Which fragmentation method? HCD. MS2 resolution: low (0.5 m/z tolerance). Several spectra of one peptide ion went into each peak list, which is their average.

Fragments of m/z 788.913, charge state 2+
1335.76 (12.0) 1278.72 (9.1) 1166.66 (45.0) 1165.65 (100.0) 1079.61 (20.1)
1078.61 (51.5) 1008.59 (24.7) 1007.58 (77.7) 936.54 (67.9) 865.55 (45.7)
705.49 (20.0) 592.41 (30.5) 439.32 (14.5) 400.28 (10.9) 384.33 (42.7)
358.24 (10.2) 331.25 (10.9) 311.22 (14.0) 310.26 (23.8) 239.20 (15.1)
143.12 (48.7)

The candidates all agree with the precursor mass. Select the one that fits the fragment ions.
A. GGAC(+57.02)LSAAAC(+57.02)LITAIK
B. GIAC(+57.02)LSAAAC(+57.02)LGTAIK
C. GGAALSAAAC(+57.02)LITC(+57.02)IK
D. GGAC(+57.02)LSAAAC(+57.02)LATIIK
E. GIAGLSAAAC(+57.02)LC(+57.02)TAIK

The answer is E.

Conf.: high
What each peak is:
331.25: y3 +AIK
592.41: y5 +C(+57.02)T
705.49: y6 +L
865.55: y7 +C(+57.02)
936.54: y8 +A
1007.58: y9 +A
1078.61: y10 +A
1165.65: y11 +S
1278.72: y12 +L
1335.76: y13 +G
143.12: a2
384.33: a5
1008.59: y9 iso1
1079.61: y10 iso1
1166.66: y11 iso1